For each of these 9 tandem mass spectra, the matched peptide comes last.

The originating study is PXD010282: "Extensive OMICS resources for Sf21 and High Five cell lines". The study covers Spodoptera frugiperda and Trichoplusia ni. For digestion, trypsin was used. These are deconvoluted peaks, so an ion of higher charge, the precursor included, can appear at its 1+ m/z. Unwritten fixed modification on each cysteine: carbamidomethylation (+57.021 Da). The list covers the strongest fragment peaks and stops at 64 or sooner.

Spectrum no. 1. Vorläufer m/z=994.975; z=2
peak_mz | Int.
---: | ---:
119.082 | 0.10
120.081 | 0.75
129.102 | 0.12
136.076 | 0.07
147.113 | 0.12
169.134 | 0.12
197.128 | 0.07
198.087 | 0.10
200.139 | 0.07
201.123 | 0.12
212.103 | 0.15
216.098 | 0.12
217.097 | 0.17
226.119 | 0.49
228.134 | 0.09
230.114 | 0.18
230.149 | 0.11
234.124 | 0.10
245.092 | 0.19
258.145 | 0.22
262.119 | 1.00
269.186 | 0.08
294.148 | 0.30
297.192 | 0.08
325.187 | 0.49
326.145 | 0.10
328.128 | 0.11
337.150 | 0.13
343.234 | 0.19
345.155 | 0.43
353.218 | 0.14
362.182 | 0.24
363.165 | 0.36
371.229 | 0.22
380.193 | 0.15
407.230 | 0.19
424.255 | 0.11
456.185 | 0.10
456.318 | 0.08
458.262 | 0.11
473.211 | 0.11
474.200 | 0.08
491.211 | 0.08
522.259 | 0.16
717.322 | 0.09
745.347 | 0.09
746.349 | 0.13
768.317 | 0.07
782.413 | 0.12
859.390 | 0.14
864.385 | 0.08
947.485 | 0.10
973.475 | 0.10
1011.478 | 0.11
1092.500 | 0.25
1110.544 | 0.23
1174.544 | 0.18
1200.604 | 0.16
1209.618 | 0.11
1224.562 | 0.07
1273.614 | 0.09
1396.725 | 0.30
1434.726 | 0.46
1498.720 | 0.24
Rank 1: FNTQPQVYNDFLDIM[Oxidation]K (99%)
PTMs: oxidation on M15
Formula: C90H133N21O28S
Backbone bonds with an ion: 12 of 15
Interpreted peaks:
147.11: y1
294.15: y2
407.23: y3
522.26: y4
782.41: y6
1011.48: y8
1174.54: y9
1273.61: y10
1498.72: y12
262.12: b2
363.17: b3
1092.50: b9
129.10: y1-H2O
230.15: y2-CH4SO
343.23: y3-CH4SO
458.26: y4-CH4SO
947.49: y8-CH4SO
1110.54: y9-CH4SO
1209.62: y10-CH4SO
1434.73: y12-CH4SO
245.09: b2-NH3
345.16: b3-H2O
473.21: b4-H2O
474.20: b4-NH3
234.12: a2
198.09: NT-H2O internal
200.14: QV-CO internal
212.10: TQ-H2O internal
216.10: NT internal
226.12: QP internal
228.13: QV internal
230.11: TQ internal
325.19: PQV internal
491.21: DFLD internal
717.32: PQVYND internal
120.08: imm. F
136.08: imm. Y

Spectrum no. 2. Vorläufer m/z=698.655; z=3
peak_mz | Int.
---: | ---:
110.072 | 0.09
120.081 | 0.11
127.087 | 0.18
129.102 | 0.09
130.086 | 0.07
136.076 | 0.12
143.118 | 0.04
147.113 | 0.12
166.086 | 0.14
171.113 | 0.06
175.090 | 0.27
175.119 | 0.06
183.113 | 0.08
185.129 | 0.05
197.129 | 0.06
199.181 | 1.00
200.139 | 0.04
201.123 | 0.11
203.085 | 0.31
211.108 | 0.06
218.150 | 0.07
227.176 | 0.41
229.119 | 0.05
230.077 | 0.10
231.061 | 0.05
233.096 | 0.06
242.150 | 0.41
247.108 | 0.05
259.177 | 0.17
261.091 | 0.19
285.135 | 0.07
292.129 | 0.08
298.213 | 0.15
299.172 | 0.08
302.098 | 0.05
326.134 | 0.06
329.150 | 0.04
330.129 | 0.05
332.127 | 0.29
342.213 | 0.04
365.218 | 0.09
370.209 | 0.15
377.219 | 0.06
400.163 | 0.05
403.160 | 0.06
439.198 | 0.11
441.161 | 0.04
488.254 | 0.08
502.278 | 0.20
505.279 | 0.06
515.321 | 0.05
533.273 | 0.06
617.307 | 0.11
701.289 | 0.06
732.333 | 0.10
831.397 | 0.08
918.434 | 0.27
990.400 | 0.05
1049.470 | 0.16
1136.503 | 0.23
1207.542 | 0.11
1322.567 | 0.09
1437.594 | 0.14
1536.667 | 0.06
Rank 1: IIAMEVDDASMSVDDHFAK (99%)
PTMs: none
Formula: C89H140N22O32S2
Backbone bonds with an ion: 16 of 18
Interpreted peaks:
147.11: y1
218.15: y2
365.22: y3
183.11: y3 2+
502.28: y4
617.31: y5
732.33: y6
831.40: y7
918.43: y8
1049.47: y9
1136.50: y10
1207.54: y11
1322.57: y12
1437.59: y13
1536.67: y14
227.18: b2
298.21: b3
129.10: y1-H2O
130.09: y1-NH3
200.14: y2-H2O
201.12: y2-NH3
199.18: a2
175.09: AM-CO internal
185.13: IA internal
203.09: AM internal
211.11: EV-H2O internal
229.12: EV internal
231.06: DD internal
233.10: ME-CO internal
261.09: ME internal
285.14: HF internal
302.10: DDA internal
330.13: VDD internal
332.13: AME internal
400.16: DHF internal
110.07: imm. H
120.08: imm. F

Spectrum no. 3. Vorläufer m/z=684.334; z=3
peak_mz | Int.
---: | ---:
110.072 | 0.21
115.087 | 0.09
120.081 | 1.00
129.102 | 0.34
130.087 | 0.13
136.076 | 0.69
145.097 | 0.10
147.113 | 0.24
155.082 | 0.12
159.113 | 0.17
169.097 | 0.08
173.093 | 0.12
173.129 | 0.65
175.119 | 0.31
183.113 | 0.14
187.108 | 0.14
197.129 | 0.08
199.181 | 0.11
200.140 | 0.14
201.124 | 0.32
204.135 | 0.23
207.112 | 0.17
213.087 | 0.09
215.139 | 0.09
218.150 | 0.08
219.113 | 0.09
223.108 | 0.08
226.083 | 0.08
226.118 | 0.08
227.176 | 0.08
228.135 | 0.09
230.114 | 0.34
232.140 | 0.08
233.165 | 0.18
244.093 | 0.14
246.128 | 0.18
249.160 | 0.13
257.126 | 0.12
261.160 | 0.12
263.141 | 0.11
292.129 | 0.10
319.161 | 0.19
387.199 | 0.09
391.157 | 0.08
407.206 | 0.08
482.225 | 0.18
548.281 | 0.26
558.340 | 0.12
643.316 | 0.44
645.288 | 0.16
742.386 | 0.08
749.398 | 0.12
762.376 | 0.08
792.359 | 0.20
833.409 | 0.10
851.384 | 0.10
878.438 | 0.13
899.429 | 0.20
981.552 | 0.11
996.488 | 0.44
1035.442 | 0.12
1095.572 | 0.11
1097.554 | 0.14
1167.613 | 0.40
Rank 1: ATENYVYITPHVDFPER (90%)
PTMs: none
Formula: C94H135N23O29
Backbone bonds with an ion: 7 of 16
Source protein: Zinc finger protein 593 homolog (SFRICE_008974, A0A2H1VTP7)
Residues: 173-189
Interpreted peaks:
175.12: y1
548.28: y4
762.38: y6
899.43: y7
996.49: y8
1097.55: y9
173.09: b2
645.29: y5-H2O
155.08: b2-H2O
145.10: a2
110.07: imm. H
120.08: imm. F
136.08: imm. Y

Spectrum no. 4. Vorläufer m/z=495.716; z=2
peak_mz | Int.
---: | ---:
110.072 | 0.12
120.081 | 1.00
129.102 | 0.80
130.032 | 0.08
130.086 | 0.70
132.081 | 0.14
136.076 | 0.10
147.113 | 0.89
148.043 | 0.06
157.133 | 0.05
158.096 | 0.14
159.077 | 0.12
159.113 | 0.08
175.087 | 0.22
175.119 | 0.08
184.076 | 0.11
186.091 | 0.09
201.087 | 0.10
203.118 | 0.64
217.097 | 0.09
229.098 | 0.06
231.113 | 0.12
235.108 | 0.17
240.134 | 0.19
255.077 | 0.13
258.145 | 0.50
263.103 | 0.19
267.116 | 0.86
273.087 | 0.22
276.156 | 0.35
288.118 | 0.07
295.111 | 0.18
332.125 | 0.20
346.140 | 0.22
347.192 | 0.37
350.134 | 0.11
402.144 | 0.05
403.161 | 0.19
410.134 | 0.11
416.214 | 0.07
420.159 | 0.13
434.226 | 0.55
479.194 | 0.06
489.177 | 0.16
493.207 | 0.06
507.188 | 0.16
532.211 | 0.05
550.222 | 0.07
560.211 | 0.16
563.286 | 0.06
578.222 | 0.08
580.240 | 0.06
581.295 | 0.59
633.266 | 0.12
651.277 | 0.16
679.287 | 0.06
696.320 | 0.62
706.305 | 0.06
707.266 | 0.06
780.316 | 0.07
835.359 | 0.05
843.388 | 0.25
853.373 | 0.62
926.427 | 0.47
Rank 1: M[Oxidation]FDFSAEK (99%)
PTMs: oxidation on M1
Formula: C44H63N9O15S
Backbone bonds with an ion: 7 of 7
Interpreted peaks:
147.11: y1
276.16: y2
347.19: y3
434.23: y4
581.30: y5
696.32: y6
843.39: y7
295.11: b2
410.13: b3
129.10: y1-H2O
130.09: y1-NH3
258.15: y2-H2O
416.21: y4-H2O
563.29: y5-H2O
679.29: y6-NH3
231.11: b2-CH4SO
346.14: b3-CH4SO
493.21: b4-CH4SO
580.24: b5-CH4SO
651.28: b6-CH4SO
780.32: b7-CH4SO
267.12: a2
159.08: SA internal
201.09: AE internal
217.10: FS-H2O internal
235.11: FS internal
263.10: FD internal
288.12: SAE internal
332.13: DFS-H2O internal
350.13: DFS internal
120.08: imm. F

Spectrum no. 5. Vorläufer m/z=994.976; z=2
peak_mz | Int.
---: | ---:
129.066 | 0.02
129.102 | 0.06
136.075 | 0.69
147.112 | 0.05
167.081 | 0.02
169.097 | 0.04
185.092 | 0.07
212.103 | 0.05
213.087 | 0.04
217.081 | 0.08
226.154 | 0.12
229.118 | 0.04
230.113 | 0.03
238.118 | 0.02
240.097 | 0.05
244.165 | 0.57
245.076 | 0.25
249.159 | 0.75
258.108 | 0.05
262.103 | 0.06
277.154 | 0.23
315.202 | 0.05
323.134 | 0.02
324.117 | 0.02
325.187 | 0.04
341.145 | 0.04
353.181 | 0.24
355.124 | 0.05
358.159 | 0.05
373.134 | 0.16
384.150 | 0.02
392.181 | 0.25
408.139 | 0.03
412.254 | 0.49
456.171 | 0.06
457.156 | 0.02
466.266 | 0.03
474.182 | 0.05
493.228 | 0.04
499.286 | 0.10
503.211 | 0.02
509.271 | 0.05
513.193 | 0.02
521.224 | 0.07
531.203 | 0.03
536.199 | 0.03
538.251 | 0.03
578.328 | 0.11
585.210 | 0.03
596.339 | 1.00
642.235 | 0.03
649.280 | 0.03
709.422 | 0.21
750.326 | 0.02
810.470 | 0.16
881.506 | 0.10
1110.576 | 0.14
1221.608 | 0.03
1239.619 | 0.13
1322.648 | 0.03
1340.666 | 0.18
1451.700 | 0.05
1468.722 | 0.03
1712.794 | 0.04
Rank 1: YIDEQTEDNATLPSPAPK (99%)
PTMs: none
Formula: C86H133N21O33
Backbone bonds with an ion: 15 of 17
Interpreted peaks:
147.11: y1
244.17: y2
315.20: y3
412.25: y4
499.29: y5
596.34: y6
709.42: y7
810.47: y8
881.51: y9
1110.58: y11
1239.62: y12
1340.67: y13
1468.72: y14
1712.79: y16
277.15: b2
392.18: b3
521.22: b4
649.28: b5
750.33: b6
129.10: y1-H2O
226.15: y2-H2O
578.33: y6-H2O
1221.61: y12-H2O
1322.65: y13-H2O
1451.70: y14-NH3
503.21: b4-H2O
249.16: a2
493.23: a4
167.08: PS-H2O internal
169.10: PA internal
185.09: PS internal
212.10: QT-H2O internal
217.08: DE-CO internal
229.12: ID internal
230.11: QT internal
240.10: EQ-H2O internal
245.08: DE internal
258.11: EQ internal
353.18: PSPA internal
355.12: DEQ-H2O internal
358.16: IDE internal
373.13: DEQ internal
474.18: DEQT internal
136.08: imm. Y

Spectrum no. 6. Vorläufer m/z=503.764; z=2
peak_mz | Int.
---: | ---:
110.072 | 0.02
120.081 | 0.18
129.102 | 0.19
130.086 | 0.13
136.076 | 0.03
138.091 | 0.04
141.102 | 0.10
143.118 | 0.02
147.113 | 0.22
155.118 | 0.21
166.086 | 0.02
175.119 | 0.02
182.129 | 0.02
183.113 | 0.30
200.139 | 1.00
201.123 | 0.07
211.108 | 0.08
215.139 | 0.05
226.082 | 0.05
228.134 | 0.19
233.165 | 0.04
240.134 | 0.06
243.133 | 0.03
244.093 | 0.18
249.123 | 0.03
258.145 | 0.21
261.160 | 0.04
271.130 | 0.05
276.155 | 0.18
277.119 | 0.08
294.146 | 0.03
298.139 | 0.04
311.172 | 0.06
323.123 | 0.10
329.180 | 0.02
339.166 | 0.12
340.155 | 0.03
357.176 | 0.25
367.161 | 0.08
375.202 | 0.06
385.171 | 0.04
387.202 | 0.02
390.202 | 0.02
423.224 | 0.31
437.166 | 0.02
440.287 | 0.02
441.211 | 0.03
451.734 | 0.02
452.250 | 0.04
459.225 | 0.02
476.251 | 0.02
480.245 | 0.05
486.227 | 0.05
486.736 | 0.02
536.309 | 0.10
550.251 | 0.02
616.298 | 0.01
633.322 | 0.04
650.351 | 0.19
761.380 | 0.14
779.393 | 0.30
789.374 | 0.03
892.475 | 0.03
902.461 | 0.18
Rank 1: NLENLFEK (99%)
PTMs: none
Formula: C45H71N11O15
Backbone bonds with an ion: 7 of 7
Interpreted peaks:
147.11: y1
276.16: y2
423.22: y3
536.31: y4
650.35: y5
779.39: y6
390.20: y6 2+
892.48: y7
228.13: b2
357.18: b3
129.10: y1-H2O
130.09: y1-NH3
258.15: y2-H2O
633.32: y5-NH3
761.38: y6-H2O
211.11: b2-NH3
339.17: b3-H2O
340.16: b3-NH3
200.14: a2
329.18: a3
215.14: LE-CO internal
226.08: EN-H2O internal
233.17: LF-CO internal
243.13: LE internal
244.09: EN internal
249.12: FE-CO internal
261.16: LF internal
277.12: FE internal
375.20: NLF internal
120.08: imm. F

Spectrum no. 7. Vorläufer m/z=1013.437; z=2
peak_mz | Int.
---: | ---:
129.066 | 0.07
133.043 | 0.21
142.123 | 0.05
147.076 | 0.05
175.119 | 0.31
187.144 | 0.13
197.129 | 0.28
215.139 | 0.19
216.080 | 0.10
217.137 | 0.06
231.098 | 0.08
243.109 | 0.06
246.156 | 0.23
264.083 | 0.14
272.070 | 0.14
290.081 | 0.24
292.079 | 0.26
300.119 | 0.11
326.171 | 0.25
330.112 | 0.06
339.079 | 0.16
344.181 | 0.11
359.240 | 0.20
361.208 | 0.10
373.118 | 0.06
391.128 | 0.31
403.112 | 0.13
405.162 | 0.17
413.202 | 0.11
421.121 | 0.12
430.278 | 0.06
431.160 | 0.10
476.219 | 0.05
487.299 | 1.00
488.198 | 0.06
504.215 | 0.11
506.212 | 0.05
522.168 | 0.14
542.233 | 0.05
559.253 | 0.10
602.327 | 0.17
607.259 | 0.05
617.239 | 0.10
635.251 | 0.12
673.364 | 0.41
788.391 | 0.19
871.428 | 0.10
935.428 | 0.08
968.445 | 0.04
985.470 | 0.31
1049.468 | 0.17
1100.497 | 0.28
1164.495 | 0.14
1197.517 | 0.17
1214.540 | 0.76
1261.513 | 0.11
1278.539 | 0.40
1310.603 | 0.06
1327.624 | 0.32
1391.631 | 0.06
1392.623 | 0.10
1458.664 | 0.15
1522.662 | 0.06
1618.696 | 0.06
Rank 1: ITECMINDNM[Oxidation]DADGALAR (99%)
PTMs: oxidation on M10
Formula: C79H132N24O32S3
Backbone bonds with an ion: 16 of 17
Source protein: Gamma-interferon-inducible lysosomal thiol reductase (LOC118275620, A0A2H1VNB4)
Residues: 141-158
Interpreted peaks:
175.12: y1
246.16: y2
359.24: y3
430.28: y4
487.30: y5
602.33: y6
673.36: y7
788.39: y8
935.43: y9
1049.47: y10
1164.50: y11
1278.54: y12
1391.63: y13
1522.66: y14
215.14: b2
344.18: b3
504.22: b4
635.25: b5
871.43: y9-CH4SO
985.47: y10-CH4SO
1100.50: y11-CH4SO
1214.54: y12-CH4SO
1261.51: y12-NH3
1327.62: y13-CH4SO
1458.66: y14-CH4SO
1618.70: y15-CH4SO
197.13: b2-H2O
326.17: b3-H2O
617.24: b5-H2O
187.14: a2
476.22: a4
607.26: a5
129.07: GA internal
231.10: TE internal
264.08: CM-CO internal
272.07: EC-H2O internal
290.08: EC internal
292.08: CM internal
373.12: TEC-H2O internal
391.13: TEC internal
403.11: ECM-H2O internal
405.16: CMI internal
421.12: ECM internal
522.17: TECM internal
133.04: imm. C(cam)

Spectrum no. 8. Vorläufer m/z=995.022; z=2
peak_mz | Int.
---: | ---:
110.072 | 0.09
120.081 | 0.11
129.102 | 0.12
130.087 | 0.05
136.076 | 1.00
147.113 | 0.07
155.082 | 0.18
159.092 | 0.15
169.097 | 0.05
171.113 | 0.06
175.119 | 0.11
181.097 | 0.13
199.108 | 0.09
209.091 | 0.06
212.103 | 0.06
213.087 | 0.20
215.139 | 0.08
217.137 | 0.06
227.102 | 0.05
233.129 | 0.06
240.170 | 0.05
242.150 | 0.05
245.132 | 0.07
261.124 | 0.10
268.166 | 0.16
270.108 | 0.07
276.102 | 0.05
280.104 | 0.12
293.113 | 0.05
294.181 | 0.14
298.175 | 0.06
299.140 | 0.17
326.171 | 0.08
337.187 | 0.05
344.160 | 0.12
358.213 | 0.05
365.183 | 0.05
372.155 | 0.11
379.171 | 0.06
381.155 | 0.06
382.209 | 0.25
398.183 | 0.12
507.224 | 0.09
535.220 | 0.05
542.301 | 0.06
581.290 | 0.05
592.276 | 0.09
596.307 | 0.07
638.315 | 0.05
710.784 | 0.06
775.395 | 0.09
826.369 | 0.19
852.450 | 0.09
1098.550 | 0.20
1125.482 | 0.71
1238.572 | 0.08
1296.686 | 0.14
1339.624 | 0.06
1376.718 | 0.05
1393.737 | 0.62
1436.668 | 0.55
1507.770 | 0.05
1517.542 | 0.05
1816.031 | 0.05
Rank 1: VDPGLNPPAYITLNTEFK (90%)
PTMs: none
Formula: C92H141N21O28
Backbone bonds with an ion: 7 of 17
Interpreted peaks:
147.11: y1
294.18: y2
638.32: y5
852.45: y7
1296.69: y11
1393.74: y12
1507.77: y13
596.31: b6
129.10: y1-H2O
130.09: y1-NH3
1376.72: y12-NH3
268.17: PGL internal
270.11: DPG internal
382.21: PGLN internal
542.30: PPAYI internal
120.08: imm. F
136.08: imm. Y

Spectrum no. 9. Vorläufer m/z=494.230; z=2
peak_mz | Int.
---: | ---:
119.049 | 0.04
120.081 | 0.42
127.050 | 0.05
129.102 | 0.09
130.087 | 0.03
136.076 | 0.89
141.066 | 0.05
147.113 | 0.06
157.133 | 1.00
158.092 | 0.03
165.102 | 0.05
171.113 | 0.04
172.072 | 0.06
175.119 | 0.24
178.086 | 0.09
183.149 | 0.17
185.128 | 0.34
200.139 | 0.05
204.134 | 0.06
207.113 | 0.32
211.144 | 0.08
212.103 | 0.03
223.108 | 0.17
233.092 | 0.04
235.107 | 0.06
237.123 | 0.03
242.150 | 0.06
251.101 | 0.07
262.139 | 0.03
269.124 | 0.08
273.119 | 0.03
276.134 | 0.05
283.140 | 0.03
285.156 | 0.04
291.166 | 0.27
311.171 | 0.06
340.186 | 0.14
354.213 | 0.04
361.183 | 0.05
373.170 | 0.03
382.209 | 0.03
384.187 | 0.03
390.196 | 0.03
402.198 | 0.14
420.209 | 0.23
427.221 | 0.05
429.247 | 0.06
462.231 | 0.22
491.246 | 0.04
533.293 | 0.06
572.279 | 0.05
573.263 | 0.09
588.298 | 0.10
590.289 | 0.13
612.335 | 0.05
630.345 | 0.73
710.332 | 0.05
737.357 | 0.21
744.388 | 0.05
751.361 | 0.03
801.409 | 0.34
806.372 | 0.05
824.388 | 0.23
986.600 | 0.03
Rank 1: YSFQTADR (99%)
PTMs: none
Formula: C43H62N12O15
Backbone bonds with an ion: 6 of 7
Interpreted peaks:
175.12: y1
361.18: y3
462.23: y4
590.29: y5
737.36: y6
824.39: y7
251.10: b2
158.09: y1-NH3
273.12: y2-NH3
572.28: y5-H2O
573.26: y5-NH3
806.37: y7-H2O
233.09: b2-H2O
223.11: a2
120.08: imm. F
136.08: imm. Y